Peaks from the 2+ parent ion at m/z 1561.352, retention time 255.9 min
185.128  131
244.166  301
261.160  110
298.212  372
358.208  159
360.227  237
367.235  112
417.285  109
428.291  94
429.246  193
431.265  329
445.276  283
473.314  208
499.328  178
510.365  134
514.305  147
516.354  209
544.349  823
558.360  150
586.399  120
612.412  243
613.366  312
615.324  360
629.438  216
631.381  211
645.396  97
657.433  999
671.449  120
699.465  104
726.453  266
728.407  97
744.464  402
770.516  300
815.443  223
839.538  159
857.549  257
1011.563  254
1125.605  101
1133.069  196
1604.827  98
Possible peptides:
#1 ALLFVLLSPVGPYFSSGTFNPVSLWANPK (firm, 99%)
Modifications: none
Elemental formula: C152H225N33O38
Calculated monoisotopic mass: 3120.6688 Da
Intensity explained: 67%
Backbone bonds with an ion: 15 of 28
From protein: Branched-chain-amino-acid aminotransferase, cytosolic (BCAT1, P54687)
Position in protein: 181-209
Neutral mass: 3120.689 Da
Labelled peaks: b6 657.433, b5 544.349, b3 298.212, y5 615.324, y2 244.166, b7 770.516, b4 445.276, b8 857.549, y9 1011.563, internal LFV 360.227, y7 815.443, a6 629.438, a5 516.354, internal LLFV 473.314, y21^2 1133.069, y4 429.246, y3 358.208, b8-H2O 839.538, b2 185.128, internal LF 261.160, a4 417.285, y10 1125.605, y6 728.407

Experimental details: The analysed material came from Homo sapiens. Sample details: material: cell line; strain: KURAMOCHI. Protein digestion was performed with trypsin. Fragmented using HCD.